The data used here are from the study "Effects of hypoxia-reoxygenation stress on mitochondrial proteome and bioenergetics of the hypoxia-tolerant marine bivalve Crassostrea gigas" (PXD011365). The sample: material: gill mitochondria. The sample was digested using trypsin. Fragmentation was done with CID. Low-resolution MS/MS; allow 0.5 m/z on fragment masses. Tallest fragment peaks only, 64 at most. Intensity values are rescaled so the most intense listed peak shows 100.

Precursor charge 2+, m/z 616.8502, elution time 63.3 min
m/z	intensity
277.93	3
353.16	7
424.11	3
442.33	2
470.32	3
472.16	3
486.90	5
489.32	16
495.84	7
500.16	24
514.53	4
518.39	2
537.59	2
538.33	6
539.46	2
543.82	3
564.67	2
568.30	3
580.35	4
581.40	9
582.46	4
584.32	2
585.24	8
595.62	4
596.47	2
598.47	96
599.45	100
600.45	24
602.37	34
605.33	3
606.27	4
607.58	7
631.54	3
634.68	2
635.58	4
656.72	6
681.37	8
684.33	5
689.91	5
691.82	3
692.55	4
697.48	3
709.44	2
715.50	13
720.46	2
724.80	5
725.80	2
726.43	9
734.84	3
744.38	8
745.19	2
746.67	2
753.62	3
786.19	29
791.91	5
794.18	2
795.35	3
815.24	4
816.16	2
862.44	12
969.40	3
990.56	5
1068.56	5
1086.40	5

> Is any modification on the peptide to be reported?
No reportable modification.

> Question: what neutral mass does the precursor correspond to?
The value is 1231.686 Da, the product of (m/z − 1.00728) and 2.

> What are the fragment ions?
b3-H2O 353.16, y4 489.32, b4-H2O 500.16, b4 518.39, y5-H2O 584.32, y5-NH3 585.24, y5 602.37, b5 631.54, y6-H2O 697.48, y6 715.50, b6-H2O 726.43, b6 744.38, b6 isotope 745.19, y7 862.44, y8 990.56, b9-H2O 1068.56

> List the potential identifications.
EIQFILNEVK
Estimated confidence: confident

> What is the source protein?
Glycerol-3-phosphate dehydrogenase (A0A8W8L148), residues 367 to 376 (shared; other genes: 1).

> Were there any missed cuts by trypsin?
None.